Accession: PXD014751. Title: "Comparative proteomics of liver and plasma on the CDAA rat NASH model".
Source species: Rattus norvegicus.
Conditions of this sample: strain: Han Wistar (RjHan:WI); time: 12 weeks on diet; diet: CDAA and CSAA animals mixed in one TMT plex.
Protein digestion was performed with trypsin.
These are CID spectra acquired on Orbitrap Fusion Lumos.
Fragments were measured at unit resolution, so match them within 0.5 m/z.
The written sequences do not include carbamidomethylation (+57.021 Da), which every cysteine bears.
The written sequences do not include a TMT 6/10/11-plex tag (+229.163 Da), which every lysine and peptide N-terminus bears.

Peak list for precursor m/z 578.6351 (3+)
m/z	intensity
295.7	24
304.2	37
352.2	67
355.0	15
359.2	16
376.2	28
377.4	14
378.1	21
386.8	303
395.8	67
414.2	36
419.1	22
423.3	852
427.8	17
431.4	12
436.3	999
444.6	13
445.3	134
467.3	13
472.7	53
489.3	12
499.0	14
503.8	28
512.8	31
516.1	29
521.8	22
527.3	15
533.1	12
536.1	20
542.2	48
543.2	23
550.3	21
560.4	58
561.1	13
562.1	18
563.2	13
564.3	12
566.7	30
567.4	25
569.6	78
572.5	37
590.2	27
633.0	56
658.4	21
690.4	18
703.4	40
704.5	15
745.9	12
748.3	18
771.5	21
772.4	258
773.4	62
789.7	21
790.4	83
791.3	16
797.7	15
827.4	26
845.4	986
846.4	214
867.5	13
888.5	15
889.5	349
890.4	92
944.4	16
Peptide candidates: {"M[+15.9949]VNLSVPDTIDER": "99%"}
Chemical formula: C70[13C]4H125N18[15N]O26S
Monoisotopic mass: 1732.8868 Da
Neutral mass: 1732.883 Da
Residues whose order the peaks leave open: M1-L4, P7-I10, E12-R13
Fragment matches:
- 436.3: b(6)-H2O²⁺
- 845.4: y(7)
- 423.3: y(7)²⁺
- 889.5: b(6)
- 772.4: b(5)-H2O
- 846.4: y(7) M+1
- 445.3: b(6)²⁺
- 890.4: b(6) M+1
- 790.4: b(5)
- 472.7: y(8)²⁺
- 703.4: b(4)
- 304.2: y(2)
- 419.1: y(3)
- 658.4: b(10)²⁺
- 791.3: b(5) M+1
- 704.5: b(4) M+1